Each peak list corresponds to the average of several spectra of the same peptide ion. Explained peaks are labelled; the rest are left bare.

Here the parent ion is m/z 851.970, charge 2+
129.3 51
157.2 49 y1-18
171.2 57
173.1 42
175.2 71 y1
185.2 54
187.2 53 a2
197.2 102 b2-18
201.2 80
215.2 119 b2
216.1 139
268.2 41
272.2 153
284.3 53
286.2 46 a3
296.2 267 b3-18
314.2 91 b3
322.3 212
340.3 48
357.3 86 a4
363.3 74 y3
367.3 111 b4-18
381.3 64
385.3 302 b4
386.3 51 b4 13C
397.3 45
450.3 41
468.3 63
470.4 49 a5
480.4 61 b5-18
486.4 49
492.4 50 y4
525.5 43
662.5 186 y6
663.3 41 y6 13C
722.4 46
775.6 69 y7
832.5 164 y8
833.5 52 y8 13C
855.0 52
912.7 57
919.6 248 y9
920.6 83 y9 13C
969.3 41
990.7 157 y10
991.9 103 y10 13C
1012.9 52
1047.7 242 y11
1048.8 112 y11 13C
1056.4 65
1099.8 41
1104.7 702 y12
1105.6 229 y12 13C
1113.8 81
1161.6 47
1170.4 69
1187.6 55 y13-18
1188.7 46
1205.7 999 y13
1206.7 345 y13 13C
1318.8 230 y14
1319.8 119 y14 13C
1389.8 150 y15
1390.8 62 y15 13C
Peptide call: LTVAITGGASGIGLETSR
Estimated probability: 99%
PTMs: none
Molecular formula: C72H127N21O26
Calculated mass: 1701.9261 Da
Order not fixed by the main ion series: L1-T2, G13-L14, T16-S17

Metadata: Taxon: Zea mays. The spectra were recorded with HCD fragmentation. Fragment masses are of low resolution, good to about 0.5 m/z.